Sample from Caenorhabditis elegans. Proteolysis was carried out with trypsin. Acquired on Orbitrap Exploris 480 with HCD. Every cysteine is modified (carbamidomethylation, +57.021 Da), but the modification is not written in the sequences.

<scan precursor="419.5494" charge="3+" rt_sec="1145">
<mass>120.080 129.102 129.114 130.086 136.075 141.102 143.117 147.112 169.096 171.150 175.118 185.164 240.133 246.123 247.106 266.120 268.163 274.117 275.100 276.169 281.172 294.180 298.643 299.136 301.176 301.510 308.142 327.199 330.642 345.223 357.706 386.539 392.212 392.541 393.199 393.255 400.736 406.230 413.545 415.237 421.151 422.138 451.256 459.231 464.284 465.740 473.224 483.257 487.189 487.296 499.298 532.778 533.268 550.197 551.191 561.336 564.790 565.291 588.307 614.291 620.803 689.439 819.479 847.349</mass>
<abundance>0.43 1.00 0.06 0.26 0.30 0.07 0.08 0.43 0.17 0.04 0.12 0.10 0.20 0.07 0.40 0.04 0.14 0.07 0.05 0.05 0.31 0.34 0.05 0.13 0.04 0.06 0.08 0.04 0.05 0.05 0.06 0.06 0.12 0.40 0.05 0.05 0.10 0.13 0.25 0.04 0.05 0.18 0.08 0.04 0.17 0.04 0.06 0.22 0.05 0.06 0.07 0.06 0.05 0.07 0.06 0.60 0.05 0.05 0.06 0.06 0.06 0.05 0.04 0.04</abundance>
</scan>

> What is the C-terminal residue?
K, that is, lysine.

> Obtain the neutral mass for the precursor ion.
1255.626 Da, found by subtracting 1.00728 from the m/z and multiplying the difference by 3.

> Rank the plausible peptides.
1. QYM[Oxidation]EKPAVFK | confident

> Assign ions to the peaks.
y1 = 147.11, y2 = 294.18, y4 = 464.28, y5 = 561.34, y5^2+ = 281.17, y6^2+ = 345.22, y8^2+ = 483.26, y9^2+ = 564.79, y1-H2O = 129.10, y1-NH3 = 130.09, y2-H2O = 276.17, y7-H2O^2+ = 400.74, y8-CH4SO^2+ = 451.26, b2-H2O = 274.12, b2-NH3 = 275.10, b3-H2O = 421.15, b3-NH3 = 422.14, b4-H2O = 550.20, b8-H2O^2+ = 473.22, prec-H2O^3+ = 413.55, internal-PA-CO = 141.10, internal-PA = 169.10, internal-PAV = 268.16, F immonium = 120.08, Y immonium = 136.08, y9^2+ isotope = 565.29